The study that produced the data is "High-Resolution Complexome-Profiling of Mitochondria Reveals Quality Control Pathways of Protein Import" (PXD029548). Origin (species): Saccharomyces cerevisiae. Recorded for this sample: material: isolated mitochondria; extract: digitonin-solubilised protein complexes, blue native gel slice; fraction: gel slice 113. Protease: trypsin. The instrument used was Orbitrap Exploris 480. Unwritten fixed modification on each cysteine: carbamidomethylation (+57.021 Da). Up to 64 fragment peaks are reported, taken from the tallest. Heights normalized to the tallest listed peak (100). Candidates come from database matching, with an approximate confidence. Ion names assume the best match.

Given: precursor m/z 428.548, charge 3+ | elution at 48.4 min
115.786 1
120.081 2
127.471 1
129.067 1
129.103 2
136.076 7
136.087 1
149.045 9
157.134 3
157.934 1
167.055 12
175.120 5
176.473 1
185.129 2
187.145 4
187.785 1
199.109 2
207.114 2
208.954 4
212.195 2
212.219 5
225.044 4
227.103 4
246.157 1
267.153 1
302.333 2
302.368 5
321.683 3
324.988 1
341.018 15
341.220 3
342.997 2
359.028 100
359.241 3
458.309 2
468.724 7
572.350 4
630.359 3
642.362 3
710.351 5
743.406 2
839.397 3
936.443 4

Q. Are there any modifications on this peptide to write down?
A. No reportable modification.

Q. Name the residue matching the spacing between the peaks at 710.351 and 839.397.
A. A gap of 129.046 fits glutamate (E), residue mass 129.043.

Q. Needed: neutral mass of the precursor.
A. M = (m/z − 1.00728) × 3 = 1282.622 Da.

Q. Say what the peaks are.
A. 136.076 immonium Y, 468.724 y7(2+), 710.351 y5, 175.120 y1, 936.443 y7, 839.397 y6, 157.134 a2, 185.129 b2

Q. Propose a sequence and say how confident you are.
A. LAYPEYEKDR, probability 0.99